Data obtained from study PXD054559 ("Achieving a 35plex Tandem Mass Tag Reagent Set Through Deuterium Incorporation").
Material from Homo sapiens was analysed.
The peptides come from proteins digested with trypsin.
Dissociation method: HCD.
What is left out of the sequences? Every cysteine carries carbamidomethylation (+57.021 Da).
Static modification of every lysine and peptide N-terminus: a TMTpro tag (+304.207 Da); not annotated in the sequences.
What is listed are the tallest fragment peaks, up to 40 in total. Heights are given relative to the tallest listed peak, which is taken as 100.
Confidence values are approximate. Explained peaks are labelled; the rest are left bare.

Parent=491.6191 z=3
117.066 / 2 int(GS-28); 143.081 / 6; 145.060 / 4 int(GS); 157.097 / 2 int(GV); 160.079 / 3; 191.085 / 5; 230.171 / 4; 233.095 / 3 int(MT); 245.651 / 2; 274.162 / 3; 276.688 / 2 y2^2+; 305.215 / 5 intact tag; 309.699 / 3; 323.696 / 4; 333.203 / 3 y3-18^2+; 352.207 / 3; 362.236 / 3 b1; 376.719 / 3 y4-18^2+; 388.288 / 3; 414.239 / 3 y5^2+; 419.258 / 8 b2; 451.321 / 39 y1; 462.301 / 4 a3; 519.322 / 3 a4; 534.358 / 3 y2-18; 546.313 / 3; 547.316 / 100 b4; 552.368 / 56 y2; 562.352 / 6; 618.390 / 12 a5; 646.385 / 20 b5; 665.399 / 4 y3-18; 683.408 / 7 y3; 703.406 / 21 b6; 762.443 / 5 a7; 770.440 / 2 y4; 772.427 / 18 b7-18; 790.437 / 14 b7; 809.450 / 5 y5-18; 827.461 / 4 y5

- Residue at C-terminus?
  Lysine (K)

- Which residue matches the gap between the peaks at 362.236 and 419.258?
  For a gap of 57.022, the match is glycine (G), with residue mass 57.021.

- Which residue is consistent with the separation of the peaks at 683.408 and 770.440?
  Taking the difference yields 87.032, in agreement with serine (S), residue mass 87.032.

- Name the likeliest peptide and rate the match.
  1) GGAGVGSMTK (secure, 99%)

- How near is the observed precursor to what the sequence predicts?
  Calculation gives m/z 491.6177, hence an error of +2.8 ppm.

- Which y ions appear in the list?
  y1, y2, y3, y4 and y5.